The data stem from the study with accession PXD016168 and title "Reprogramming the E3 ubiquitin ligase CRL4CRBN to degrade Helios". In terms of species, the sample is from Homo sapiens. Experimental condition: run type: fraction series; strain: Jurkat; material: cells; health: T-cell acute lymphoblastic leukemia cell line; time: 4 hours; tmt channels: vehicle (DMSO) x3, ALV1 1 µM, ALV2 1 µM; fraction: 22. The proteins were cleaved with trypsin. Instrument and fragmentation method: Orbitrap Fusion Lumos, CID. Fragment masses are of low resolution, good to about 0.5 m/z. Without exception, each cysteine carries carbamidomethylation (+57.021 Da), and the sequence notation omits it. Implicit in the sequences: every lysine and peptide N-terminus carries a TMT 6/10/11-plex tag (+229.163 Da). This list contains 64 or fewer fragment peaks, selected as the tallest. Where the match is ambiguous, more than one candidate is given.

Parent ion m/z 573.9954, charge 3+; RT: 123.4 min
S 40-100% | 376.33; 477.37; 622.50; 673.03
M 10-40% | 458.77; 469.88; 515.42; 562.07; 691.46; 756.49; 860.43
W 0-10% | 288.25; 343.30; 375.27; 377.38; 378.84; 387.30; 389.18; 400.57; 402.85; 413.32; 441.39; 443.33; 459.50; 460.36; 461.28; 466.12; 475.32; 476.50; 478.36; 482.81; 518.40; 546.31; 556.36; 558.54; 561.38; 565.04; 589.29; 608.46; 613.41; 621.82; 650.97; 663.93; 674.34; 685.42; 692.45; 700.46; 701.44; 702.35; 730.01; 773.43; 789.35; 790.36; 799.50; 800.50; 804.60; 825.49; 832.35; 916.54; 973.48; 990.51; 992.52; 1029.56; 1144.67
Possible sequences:
- AAALEACLDVTK, probability 99%
Monoisotopic mass: 1718.9643 Da
Error: +0.1 ppm
Intensity explained: 74%
Backbone bonds with an ion: 8 of 11
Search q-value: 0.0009
Protein: Nuclear speckle splicing regulatory protein 1 (NSRP1, Q9H0G5)
Residues: 165-176
Taxon: Homo sapiens
Observed mass: 1718.964 Da
Ion assignments: y1 at 376.33 | y1 M+1 at 377.38 | b6²⁺ at 378.84 | b7²⁺ at 458.77 | y2-NH3 at 460.36 | y2-NH3 M+1 at 461.28 | y2 at 477.37 | y2 M+1 at 478.36 | b8²⁺ at 515.42 | b4 at 556.36 | b10²⁺ at 622.50 | b11-H2O²⁺ at 663.93 | b11²⁺ at 673.03 | b5 at 685.42 | y4 at 691.46 | y4 M+1 at 692.45 | b6 at 756.49 | y5 at 804.60 | b7 at 916.54 | b8 at 1029.56 | b9 at 1144.67